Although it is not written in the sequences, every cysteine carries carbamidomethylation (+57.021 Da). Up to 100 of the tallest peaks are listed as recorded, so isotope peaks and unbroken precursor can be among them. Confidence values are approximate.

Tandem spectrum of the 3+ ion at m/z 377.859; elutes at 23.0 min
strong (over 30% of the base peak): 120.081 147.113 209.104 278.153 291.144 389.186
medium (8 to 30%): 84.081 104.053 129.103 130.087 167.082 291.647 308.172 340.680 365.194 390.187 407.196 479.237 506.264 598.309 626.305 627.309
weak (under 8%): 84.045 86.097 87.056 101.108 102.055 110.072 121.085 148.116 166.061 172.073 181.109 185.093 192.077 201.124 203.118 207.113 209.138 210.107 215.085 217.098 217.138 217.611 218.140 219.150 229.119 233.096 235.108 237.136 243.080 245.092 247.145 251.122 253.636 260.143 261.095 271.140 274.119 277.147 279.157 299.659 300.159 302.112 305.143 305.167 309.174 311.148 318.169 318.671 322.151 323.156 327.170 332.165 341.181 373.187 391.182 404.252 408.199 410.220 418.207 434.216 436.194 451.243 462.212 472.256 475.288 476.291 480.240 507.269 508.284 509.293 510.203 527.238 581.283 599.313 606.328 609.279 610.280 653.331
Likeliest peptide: AHVGNFVEMK (confident)
Mods: none
Theoretical neutral mass: 1130.5543 Da
Cleavages seen: 8 of 9
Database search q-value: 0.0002
From protein: Bifunctional protein GlmU (glmU, Q7NA96)
Organism: Photorhabdus laumondii
Neutral mass: 1130.555 Da
Residues whose order the peaks leave open: A1-H2
Peak assignments:
147.113	y1
278.153	y2
407.196	y3
506.264	y4
253.636	y4++
653.331	y5
327.170	y5++
209.104	b2
308.172	b3
365.194	b4
479.237	b5
626.305	b6
129.103	y1-H2O
130.087	y1-NH3
260.143	y2-H2O
389.186	y3-H2O
318.169	y5-H2O++
462.212	b5-NH3
609.279	b6-NH3
305.143	b6-NH3++
181.109	a2
451.243	a5
598.309	a6
172.073	int(GN)
201.124	int(VE-CO)
209.138	int(HV-CO)
219.150	int(FV-CO)
229.119	int(VE)
233.096	int(EM-CO)
237.136	int(HV)
243.080	int(EM-H2O)
247.145	int(FV)
261.095	int(EM)
271.140	int(VGN)
408.199	int(HVGN)
418.207	int(VGNF)
84.045	immonium E-H2O
84.081	immonium K-NH3
87.056	immonium N
101.108	immonium K
102.055	immonium E
104.053	immonium M
110.072	immonium H
120.081	immonium F
121.085	immonium F M+1
148.116	y1 M+1
210.107	b2 M+1
279.157	y2 M+1
309.174	b3 M+1
318.671	y5-H2O++ M+1
390.187	y3-H2O M+1
480.240	b5 M+1
507.269	y4 M+1
599.313	a6 M+1
610.280	b6-NH3 M+1
627.309	b6 M+1

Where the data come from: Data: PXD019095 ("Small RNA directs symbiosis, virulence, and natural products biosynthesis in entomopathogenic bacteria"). The biological source of the sample is Photorhabdus laumondii. Protease: trypsin. Source instrument: Q Exactive.